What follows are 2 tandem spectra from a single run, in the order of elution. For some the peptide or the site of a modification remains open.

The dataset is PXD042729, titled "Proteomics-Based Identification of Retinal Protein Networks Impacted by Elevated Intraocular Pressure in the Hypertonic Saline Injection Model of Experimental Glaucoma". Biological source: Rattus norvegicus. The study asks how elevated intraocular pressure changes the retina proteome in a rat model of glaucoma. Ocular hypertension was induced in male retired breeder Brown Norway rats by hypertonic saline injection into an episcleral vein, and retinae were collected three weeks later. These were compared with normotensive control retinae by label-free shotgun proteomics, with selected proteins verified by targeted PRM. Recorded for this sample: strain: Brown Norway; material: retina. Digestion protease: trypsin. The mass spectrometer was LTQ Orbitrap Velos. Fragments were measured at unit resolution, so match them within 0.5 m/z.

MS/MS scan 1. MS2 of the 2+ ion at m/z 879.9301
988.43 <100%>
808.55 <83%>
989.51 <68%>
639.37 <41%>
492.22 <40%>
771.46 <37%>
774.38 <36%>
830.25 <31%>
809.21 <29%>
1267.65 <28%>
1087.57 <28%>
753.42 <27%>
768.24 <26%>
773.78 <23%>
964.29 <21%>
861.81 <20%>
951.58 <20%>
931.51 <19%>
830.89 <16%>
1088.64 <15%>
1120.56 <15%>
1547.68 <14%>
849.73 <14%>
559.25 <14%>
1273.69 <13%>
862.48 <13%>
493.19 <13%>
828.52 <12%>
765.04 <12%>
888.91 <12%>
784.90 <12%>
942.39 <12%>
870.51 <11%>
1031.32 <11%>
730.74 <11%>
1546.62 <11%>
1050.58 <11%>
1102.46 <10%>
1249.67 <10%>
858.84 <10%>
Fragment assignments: 492.22 (y4), 493.19 (y4 M+1), 639.37 (y5), 753.42 (b7-18), 765.04 (y13-18^2), 771.46 (b7), 828.52 (b8), 830.25 (y14^2), 931.51 (y7), 988.43 (y8), 989.51 (y8 M+1), 1087.57 (y9), 1088.64 (y9 M+1), 1120.56 (b10), 1249.67 (b11-18), 1267.65 (b11), 1273.69 (y10), 1546.62 (y13)
Possible peptides:
1) VIN[Deamidated]GTWVGYEFPGYR (95%)

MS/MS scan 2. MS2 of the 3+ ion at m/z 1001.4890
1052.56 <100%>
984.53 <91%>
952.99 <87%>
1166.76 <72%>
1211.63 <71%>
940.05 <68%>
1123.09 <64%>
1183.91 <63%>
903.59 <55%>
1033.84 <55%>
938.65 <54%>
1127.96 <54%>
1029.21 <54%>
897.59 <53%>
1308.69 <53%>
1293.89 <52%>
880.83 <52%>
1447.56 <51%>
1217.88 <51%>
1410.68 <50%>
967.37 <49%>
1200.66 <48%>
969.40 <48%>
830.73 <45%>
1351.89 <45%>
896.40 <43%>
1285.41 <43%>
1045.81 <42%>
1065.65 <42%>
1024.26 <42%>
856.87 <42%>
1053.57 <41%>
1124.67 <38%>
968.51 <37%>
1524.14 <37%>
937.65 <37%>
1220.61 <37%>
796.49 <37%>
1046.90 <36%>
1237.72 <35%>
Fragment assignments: 796.49 (b14^2), 896.40 (b16^2), 937.65 (y9), 940.05 (b17^2), 1029.21 (y20^2), 1052.56 (y10), 1053.57 (y10 M+1), 1183.91 (b22^2), 1285.41 (y25^2), 1410.68 (y14)
Possible peptides:
1) YRLPSNVDQSALSC[Carbamidomethyl]SLSADGMLTFSGPK with an M+1 precursor (50%)